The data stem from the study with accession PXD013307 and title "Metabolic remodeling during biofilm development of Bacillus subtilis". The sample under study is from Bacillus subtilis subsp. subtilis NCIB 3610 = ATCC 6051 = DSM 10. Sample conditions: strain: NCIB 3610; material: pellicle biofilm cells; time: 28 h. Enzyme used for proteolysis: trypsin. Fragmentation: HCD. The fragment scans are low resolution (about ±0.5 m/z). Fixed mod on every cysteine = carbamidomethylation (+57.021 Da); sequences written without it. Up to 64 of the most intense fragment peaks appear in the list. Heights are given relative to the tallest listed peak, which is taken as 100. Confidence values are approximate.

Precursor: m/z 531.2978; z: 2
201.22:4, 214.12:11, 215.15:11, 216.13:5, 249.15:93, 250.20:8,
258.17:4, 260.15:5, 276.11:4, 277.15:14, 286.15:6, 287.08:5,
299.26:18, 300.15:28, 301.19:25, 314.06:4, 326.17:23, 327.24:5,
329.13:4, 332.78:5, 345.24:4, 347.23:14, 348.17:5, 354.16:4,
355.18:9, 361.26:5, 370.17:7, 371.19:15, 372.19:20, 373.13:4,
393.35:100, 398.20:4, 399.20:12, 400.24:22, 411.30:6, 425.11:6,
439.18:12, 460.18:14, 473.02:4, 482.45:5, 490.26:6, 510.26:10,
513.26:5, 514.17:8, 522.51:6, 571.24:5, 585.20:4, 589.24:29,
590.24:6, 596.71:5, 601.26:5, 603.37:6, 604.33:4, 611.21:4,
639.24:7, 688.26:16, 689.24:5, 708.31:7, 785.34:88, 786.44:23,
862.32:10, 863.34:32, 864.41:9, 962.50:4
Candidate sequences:
1) YIPVEIAEK (confidence 99%)
Modifications: none; Molecular formula: C50H80N10O15; Intensity explained: 46%; Backbone bonds with an ion: 6 of 8; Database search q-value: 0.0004; Protein: Transcriptional regulatory protein LevR (levR, P23914); Protein positions: 68-76; Neutral mass: 1060.581 Da; Residues whose order the peaks leave open: Y1-I2, E8-K9
Interpreted peaks: 276.11 y2, 347.23 y3, 460.18 y4, 589.24 y5, 688.26 y6, 785.34 y7, 393.35 y7++, 277.15 b2, 258.17 y2-H2O, 329.13 y3-H2O, 571.24 y5-H2O, 249.15 a2, 590.24 y5 iso1, 689.24 y6 iso1